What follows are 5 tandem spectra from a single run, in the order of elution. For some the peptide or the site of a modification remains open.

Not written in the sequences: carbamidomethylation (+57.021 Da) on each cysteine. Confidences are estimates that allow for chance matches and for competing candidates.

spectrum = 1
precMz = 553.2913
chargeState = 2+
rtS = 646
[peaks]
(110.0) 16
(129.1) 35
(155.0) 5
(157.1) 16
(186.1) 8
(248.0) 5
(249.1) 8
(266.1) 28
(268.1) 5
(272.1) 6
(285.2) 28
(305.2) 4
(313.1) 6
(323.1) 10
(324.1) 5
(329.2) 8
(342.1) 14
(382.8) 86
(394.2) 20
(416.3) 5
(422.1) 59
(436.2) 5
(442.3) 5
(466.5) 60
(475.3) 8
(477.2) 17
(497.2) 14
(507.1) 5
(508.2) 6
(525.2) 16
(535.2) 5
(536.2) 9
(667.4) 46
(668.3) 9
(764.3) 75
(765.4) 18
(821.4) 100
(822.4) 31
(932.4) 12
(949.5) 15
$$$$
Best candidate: no confident match
Precursor neutral mass: 1104.568 Da

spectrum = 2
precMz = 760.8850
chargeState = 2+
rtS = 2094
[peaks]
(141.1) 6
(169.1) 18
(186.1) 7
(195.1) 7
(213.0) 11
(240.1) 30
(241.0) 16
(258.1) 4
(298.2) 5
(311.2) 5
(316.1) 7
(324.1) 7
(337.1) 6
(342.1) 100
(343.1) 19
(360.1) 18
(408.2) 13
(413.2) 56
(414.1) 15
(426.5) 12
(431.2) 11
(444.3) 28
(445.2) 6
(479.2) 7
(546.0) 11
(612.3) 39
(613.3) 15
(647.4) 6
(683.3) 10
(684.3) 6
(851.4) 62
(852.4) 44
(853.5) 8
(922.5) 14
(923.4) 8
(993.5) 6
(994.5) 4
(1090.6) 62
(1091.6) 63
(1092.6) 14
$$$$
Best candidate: (ac)-SETAPAAPAAPAPAEK
Match probability: 98%
Lower-ranked matches: none
PTMs: acetylation on the N-terminus
Elemental formula: C66H105N17O24
Precursor error: +2.4 ppm
Precursor neutral mass: 1519.755 Da
Fragment matches: 258.1 = y2-H2O, 342.1 = b3-H2O, 360.1 = b3, 413.2 = b4-H2O, 414.1 = b4-H2O+i, 426.5 = y9^2, 431.2 = b4, 444.3 = y4, 445.2 = y4+i, 546.0 = y12^2, 612.3 = y6, 613.3 = y6+i, 683.3 = y7, 851.4 = y9, 852.4 = y9+i, 922.5 = y10, 923.4 = y10+i, 993.5 = y11, 994.5 = y11+i, 1090.6 = y12

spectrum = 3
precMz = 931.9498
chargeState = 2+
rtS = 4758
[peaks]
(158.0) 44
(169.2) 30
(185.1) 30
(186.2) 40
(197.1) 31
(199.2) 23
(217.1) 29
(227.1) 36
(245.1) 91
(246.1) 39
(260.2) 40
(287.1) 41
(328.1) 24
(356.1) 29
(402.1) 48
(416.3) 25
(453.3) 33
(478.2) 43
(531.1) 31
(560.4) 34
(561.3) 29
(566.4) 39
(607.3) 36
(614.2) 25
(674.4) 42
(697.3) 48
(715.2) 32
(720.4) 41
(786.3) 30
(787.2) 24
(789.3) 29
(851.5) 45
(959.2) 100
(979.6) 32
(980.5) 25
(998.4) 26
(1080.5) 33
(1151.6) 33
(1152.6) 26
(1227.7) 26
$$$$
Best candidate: unidentified
Precursor neutral mass: 1861.885 Da

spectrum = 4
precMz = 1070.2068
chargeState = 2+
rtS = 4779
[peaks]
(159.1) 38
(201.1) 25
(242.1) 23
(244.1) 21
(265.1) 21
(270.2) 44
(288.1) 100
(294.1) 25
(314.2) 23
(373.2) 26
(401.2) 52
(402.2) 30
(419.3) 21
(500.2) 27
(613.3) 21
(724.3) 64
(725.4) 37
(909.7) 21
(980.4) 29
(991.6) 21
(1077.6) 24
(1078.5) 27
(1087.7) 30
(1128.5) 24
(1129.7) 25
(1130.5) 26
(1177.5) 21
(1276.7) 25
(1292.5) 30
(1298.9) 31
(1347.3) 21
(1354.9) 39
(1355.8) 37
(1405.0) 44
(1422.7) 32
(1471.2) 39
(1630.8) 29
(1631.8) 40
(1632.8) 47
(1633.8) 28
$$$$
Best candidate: not identified
Precursor neutral mass: 2138.399 Da

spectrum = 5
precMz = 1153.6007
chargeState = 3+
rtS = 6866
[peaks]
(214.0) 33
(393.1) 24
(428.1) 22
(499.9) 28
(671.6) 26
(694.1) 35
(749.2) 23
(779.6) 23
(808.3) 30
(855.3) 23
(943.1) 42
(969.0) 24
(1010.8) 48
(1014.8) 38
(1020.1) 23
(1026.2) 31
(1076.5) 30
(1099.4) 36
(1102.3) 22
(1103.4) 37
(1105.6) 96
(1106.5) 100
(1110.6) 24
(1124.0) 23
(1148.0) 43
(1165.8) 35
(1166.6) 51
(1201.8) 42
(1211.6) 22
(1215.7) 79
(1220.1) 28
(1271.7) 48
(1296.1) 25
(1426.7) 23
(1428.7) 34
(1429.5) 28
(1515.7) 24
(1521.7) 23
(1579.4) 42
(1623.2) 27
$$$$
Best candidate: no peptide assigned
Precursor neutral mass: 3457.780 Da

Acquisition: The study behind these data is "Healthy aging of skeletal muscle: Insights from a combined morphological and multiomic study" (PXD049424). The biological material was derived from Homo sapiens. Cryosections lysed in SDS buffer with sonication, reduced (TCEP), alkylated (IAA), S-Trap trypsin digestion; nano-LC C18 120 min gradient, DIA acquisition on Orbitrap with iRT standards; MaxQuant library-based LFQ. Recorded for this sample: material: skeletal muscle biopsy; clinical group: healthy (no neuromuscular disorder); extract: whole tissue protein lysate, tryptic digest. The digest was prepared with trypsin. Fragmentation: HCD; instrument: Orbitrap Fusion Lumos. Fragment tolerance: 0.5 m/z.